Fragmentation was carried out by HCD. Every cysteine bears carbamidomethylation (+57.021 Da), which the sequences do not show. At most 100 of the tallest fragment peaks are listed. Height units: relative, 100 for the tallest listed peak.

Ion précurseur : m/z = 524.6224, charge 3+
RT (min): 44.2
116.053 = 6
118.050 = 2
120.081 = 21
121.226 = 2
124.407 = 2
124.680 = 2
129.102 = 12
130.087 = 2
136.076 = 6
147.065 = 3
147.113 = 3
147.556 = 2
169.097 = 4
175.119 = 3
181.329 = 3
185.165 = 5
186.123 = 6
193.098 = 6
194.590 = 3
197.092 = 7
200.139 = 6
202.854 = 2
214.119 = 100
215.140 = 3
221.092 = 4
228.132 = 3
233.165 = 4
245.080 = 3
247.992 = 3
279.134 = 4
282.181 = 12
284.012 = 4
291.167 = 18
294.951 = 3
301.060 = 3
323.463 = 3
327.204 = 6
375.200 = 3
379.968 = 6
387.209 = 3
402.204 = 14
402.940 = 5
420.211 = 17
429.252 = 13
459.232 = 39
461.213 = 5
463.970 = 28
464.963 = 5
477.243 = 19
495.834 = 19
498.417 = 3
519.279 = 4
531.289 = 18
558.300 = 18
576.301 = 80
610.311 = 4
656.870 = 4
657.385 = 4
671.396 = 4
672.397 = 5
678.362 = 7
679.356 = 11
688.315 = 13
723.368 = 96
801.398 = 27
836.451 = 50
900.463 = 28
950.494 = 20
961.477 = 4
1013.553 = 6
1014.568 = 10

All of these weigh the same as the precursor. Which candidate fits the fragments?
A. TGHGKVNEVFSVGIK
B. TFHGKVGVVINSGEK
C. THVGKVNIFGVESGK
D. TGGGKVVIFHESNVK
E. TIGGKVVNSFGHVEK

The answer is C.

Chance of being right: 0.98
Annotated peaks: 120.08 -> Imm-F, 129.10 -> y1-H2O, 130.09 -> y1-NH3, 147.11 -> y1, 186.12 -> y2-H2O, 291.17 -> y3, 327.20 -> int VNI, 375.20 -> int NIF, 402.20 -> y4-H2O, 420.21 -> y4, 519.28 -> y5, 576.30 -> y6, 723.37 -> y7, 836.45 -> y8, 950.49 -> y9